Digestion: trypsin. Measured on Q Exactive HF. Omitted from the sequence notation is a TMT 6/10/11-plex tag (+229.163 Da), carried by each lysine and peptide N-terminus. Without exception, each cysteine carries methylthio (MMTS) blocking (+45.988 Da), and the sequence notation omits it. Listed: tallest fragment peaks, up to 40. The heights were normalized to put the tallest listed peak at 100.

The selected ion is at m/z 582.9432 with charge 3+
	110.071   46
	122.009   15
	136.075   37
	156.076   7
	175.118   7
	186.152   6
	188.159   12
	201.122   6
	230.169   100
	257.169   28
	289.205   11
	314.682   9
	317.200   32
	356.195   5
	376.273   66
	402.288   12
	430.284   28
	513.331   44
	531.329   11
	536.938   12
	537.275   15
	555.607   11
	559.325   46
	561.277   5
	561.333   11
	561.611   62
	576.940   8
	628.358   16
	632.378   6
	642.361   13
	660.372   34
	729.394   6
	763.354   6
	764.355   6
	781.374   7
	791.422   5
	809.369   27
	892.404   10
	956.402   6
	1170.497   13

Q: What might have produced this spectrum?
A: SLETCM[Oxidation]YDHK
Est. probability: 99%

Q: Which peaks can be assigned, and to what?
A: 110.071 [immonium H], 136.075 [immonium Y], 230.169 [tag ion], 257.169 [y2^2], 289.205 [a1], 314.682 [y3^2], 317.200 [b1], 376.273 [y1], 402.288 [a2], 430.284 [b2], 513.331 [y2], 531.329 [a3], 559.325 [b3], 561.611 [p-CH4SO^3], 576.940 [p-H2O^3], 628.358 [y3], 632.378 [a4], 642.361 [b4-H2O], 660.372 [b4], 781.374 [a5], 791.422 [y4], 809.369 [b5], 892.404 [b6-CH4SO], 956.402 [b6], 1170.497 [y7-H2O]

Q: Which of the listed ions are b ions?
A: b1, b2, b3, b4, b5 and b6.

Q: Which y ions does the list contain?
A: y1, y2, y3 and y4.

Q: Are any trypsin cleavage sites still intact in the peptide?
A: The peptide contains none.

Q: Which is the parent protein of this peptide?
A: Cytoplasmic dynein 1 heavy chain 1 (Dync1h1, Q9JHU4, Mus musculus), residues 861 to 870; it is shared, with other genes numbering 2.